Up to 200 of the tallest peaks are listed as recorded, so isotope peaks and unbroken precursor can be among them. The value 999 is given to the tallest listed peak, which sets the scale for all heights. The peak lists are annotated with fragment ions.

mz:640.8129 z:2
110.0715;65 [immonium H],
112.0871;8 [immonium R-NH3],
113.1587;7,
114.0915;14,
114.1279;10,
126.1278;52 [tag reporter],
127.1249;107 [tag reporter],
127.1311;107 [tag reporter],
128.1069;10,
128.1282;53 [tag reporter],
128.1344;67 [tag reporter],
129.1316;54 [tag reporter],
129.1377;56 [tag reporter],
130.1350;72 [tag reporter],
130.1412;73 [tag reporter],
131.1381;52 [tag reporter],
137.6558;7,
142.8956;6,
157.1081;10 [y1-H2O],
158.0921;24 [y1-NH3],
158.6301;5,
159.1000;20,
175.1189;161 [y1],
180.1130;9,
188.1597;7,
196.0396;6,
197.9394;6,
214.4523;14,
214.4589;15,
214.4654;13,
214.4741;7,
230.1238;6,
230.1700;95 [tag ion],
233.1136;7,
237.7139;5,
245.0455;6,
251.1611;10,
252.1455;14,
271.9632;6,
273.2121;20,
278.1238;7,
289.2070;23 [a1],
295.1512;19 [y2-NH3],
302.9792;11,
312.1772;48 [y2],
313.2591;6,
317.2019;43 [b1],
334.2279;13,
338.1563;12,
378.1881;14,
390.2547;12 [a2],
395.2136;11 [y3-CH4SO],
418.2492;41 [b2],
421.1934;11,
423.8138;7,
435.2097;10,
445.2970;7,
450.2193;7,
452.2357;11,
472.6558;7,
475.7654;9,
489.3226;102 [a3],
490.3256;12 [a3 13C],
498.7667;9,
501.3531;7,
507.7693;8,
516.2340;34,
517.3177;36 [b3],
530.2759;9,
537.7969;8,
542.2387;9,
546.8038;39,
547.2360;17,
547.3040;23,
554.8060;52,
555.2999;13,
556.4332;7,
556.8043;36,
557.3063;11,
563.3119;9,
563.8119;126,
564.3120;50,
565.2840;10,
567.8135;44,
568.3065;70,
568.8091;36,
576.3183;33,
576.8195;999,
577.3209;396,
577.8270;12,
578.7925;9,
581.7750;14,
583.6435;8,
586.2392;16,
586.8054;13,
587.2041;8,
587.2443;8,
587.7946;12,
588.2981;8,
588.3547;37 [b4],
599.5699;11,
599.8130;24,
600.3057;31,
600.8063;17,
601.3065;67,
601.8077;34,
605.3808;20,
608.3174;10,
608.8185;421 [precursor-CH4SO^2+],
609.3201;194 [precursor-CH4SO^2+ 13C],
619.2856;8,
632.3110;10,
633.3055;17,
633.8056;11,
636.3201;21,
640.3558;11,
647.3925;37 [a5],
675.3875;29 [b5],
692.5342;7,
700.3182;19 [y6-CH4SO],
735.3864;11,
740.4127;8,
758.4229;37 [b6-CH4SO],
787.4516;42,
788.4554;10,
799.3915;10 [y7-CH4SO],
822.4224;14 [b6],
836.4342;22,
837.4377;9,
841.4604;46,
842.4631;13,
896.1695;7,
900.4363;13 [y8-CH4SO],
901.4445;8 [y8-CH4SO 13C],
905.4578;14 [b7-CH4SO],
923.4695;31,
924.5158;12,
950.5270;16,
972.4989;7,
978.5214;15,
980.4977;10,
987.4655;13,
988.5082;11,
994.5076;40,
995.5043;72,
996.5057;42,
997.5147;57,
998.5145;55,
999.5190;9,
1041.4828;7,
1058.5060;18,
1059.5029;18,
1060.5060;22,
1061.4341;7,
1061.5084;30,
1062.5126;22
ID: (+229.16)-STVASM(+15.99)M(+15.99)HR
Estimated confidence: 99%
PTMs: a TMT 6/10/11-plex tag on the N-terminus, oxidation on M6 and oxidation on M7
Elemental formula: C48[13C]4H90N15[15N]O17S2
Calculated mass: 1279.6216 Da
Precursor mass error: -8.1 ppm
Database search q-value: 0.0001
Precursor neutral mass: 1279.611 Da
Residues the ladder does not order: none

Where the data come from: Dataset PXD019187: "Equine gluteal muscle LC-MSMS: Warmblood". Source organism: Equus caballus. Digestion enzyme: trypsin. Instrument = Q Exactive HF.